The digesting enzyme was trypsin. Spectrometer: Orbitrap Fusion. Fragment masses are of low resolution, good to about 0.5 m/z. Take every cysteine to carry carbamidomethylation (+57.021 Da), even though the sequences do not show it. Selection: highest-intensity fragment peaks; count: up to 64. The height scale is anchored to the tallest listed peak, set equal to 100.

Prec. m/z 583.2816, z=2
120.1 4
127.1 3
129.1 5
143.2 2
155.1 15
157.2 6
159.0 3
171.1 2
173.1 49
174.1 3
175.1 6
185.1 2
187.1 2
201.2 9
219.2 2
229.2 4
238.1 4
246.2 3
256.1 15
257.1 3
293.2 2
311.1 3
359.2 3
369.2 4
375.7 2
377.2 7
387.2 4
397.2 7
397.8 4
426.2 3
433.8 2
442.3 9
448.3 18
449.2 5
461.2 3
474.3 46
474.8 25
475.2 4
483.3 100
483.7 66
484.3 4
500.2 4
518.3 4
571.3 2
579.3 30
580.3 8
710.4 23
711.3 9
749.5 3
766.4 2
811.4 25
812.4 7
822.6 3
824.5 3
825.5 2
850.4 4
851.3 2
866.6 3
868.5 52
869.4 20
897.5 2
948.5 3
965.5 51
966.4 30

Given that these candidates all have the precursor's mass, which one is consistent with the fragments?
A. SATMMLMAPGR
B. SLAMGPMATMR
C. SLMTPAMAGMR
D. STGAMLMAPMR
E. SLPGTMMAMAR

E, which is SLPGTMMAMAR.

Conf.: 99%
Marked peaks: 483.3 is y9^2+, 868.5 is y8, 965.5 is y9, 173.1 is a2, 474.3 is y9-H2O^2+, 966.4 is y9 M+1, 579.3 is y5, 811.4 is y7, 710.4 is y6, 869.4 is y8 M+1, 448.3 is y4, 201.2 is b2, 711.3 is y6 M+1, 580.3 is y5 M+1, 812.4 is y7 M+1, 377.2 is y3, 175.1 is y1, 157.2 is y1-H2O, 449.2 is y4 M+1, 229.2 is y2-NH3, 850.4 is y8-H2O, 246.2 is y2, 948.5 is y9-NH3